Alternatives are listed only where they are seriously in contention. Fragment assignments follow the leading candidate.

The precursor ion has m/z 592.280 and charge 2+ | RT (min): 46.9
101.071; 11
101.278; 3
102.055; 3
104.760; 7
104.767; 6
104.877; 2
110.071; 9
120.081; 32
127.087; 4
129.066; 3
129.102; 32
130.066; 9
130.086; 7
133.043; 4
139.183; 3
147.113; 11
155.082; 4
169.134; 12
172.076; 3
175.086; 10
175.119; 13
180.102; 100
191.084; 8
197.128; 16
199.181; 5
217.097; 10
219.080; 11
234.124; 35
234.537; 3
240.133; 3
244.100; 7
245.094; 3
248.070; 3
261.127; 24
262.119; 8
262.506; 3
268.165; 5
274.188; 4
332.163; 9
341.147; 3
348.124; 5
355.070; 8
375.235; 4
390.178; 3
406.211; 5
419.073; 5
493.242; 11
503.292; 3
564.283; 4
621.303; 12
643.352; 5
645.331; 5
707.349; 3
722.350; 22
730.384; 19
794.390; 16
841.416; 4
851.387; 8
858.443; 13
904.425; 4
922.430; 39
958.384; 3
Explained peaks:
y1: 175.119
y2: 274.188
y3: 375.235
y4: 503.292
y6: 707.349
y7: 794.390
y8: 922.430
b2: 262.119
b3: 390.178
y6-CH4SO: 643.352
y7-CH4SO: 730.384
y8-CH4SO: 858.443
y8-H2O: 904.425
b2-NH3: 245.094
a2: 234.124
immonium Q: 101.071
immonium F: 120.081
Call: NFQSGM[Oxidation]QTVR (95%)
Mods: oxidation on M6 | Chemical formula: C48H78N16O17S | Calculated mass: 1182.5452 Da | Share of listed intensity explained: 33% | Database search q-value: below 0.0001 | Species: Bordetella bronchiseptica | Order not shown by the fragments: N1-F2, G5-M6
Another precursor seems to contribute: IM[Oxidation]AETGASC[Carbamidomethyl]VK (2+, m/z 591.78): y1 147.113, b2 261.127, b3 332.163, y3 406.211, y4 493.242, y5 564.283, y6 621.303, y7 722.350, y8 851.387

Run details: The origin of the sample is Bordetella bronchiseptica. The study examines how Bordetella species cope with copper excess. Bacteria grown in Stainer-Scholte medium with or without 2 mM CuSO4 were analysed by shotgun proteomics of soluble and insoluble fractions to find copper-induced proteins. Conditions of this sample: material: cells; medium: Stainer-Scholte medium. The peptides come from proteins digested with trypsin. The measurements were made on Q Exactive.